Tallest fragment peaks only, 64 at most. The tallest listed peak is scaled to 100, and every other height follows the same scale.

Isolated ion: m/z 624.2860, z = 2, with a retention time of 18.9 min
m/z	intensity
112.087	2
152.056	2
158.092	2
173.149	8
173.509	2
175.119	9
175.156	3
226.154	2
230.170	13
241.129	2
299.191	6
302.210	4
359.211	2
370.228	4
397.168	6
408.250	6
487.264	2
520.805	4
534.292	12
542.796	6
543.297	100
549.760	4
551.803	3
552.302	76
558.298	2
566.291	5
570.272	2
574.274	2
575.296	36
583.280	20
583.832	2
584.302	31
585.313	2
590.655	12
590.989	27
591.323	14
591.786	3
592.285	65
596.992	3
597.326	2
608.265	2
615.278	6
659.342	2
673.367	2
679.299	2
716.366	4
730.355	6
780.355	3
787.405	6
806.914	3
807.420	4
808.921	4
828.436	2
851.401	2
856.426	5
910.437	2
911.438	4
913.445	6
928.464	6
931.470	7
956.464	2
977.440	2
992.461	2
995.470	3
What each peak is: 112.087 [immonium R-NH3], 158.092 [y1-NH3], 175.119 [y1], 230.170 [tag ion], 370.228 [b2-H3PO4], 397.168 [b1], 487.264 [y4-CH4SO], 558.298 [y5-CH4SO], 575.296 [parent-H3PO4++], 592.285 [parent-CH4SO++], 608.265 [b4-H2O], 615.278 [parent-H2O++], 659.342 [y6-CH4SO], 679.299 [b5-H2O], 716.366 [y7-CH4SO], 780.355 [y7], 787.405 [y8-CH4SO], 828.436 [b7-H3PO4], 851.401 [y8]
Match: [TMT6plex]-S[Phospho]AGTATQM[Oxidation]R
Reliability: probable
Chemical formula: C43[13C]4H84N14[15N]O20PS | Mass error: -0.4 ppm | Taxon: Homo sapiens | Observed mass: 1246.557 Da

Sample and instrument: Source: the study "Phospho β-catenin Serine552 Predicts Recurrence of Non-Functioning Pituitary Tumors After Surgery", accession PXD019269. The sample comes from Homo sapiens. Conditions of this sample: material: pituitary tumour tissue; clinical group: non-functioning pituitary tumour; extract: TiO2 phosphopeptide enrichment; tmt channels: non-invasive/non-recurrent (126), invasive (127, 129), recurrent (130); fraction: bRPLC fraction 4. Enzymatic digestion was performed using trypsin. The peptide ions were fragmented by HCD; the mass spectrometer was LTQ Orbitrap.